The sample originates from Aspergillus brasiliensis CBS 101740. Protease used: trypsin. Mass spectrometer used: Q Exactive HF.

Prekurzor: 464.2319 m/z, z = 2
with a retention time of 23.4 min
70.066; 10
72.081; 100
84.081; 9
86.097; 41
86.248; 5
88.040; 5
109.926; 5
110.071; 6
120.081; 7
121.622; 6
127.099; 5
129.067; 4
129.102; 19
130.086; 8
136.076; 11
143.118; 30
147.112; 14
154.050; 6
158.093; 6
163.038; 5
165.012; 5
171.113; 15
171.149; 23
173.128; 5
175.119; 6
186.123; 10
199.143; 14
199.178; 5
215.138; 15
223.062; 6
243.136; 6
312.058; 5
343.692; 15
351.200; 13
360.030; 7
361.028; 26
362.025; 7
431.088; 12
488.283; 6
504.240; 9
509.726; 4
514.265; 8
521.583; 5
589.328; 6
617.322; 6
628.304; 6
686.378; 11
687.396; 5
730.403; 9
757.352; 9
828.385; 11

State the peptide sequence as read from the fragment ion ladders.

The precursor sits at m/z 464.2319 with charge 2+, so the neutral mass is 926.449 Da.

Reading the y ions from the C-terminus, with water plus a proton (19.018) as the start:
y1 147.112: +128.094 = K
y3 351.200: +204.088 = a gap that fits F + G (order open)
y4 514.265: +163.065 = Y
y5 628.304: +114.039 = N
y6 757.352: +129.048 = E
y7 828.385: +71.033 = A
Whole peptide (MH+) minus the last y ion: 99.07 = V

Combined: VAENY(204.088 Da)K. These steps give only the mass of each gap.

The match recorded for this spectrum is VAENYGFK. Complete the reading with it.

Gap 204.088 -> GF (204.090)
The peptide's calculated mass is 926.450 Da.

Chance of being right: 99%
Peak identities:
147.11,y1
351.20,y3
514.27,y4
628.30,y5
757.35,y6
828.39,y7
171.11,b2
129.10,y1-H2O
130.09,y1-NH3
143.12,a2
72.08,imm. V
84.08,imm. K-NH3
120.08,imm. F
136.08,imm. Y